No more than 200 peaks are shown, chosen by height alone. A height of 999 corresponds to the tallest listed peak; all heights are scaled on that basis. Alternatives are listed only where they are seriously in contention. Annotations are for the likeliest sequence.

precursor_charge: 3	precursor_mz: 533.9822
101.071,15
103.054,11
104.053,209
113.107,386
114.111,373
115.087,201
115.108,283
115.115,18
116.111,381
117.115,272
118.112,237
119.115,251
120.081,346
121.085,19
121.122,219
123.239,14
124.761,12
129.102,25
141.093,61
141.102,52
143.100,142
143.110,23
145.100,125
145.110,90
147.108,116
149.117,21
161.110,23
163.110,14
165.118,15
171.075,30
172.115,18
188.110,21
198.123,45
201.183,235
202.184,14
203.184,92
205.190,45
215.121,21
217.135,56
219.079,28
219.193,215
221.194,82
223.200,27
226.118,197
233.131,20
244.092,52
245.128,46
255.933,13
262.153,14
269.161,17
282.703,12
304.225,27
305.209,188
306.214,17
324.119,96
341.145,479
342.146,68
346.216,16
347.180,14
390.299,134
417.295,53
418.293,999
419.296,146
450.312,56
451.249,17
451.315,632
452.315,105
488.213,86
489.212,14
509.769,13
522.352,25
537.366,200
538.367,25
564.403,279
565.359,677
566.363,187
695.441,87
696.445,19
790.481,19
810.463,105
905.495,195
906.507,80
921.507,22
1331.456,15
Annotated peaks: y1 451.315 | y2 564.403 | y2 2+ 282.703 | y3 695.441 | y4 810.463 | b1 418.293 | b2 565.359 | b4 790.481 | b5 905.495 | y5-NH3 921.507 | a1 390.299 | a2 537.366 | internal PQ-CO 198.123 | internal PQ 226.118 | internal QD 244.092 | internal FP 245.128 | internal PQD 341.145 | internal FPQD 488.213 | Imm-Q 101.071 | Imm-M 104.053 | whole tag 305.209 | reporter ion 113.107 | reporter ion 114.111 | reporter ion 115.108 | reporter ion 115.115 | reporter ion 116.111 | reporter ion 117.115 | reporter ion 118.112 | reporter ion 119.115 | reporter ion 121.122 | whole tag 13C 306.214 | internal PQD 13C 342.146 | b1 13C 419.296 | y1 13C 452.315 | internal FPQD 13C 489.212 | a2 13C 538.367 | b2 13C 566.363 | y3 13C 696.445
Proposed peptide: [+304.2054]-IFPQDMLK[+304.2054]
P(correct): 99%
Calculated monoisotopic mass: 1598.9316 Da
Mass error: -4.2 ppm
Share of listed intensity explained: 74%
Cleavages seen: 6 of 7
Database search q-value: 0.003
Measured neutral mass: 1598.925 Da
Stretches of unproven order: P3-Q4

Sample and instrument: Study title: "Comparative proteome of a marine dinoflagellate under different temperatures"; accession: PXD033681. The origin of the sample is Prorocentrum donghaiense. Recorded for this sample: material: cells; medium: K medium in filtered seawater (30 psu); itraq mix: 19, 22, 25 and 28 °C, two biological replicates each. Proteins were subjected to digestion with trypsin. The measurements used Q Exactive as the mass spectrometer and HCD for fragmentation.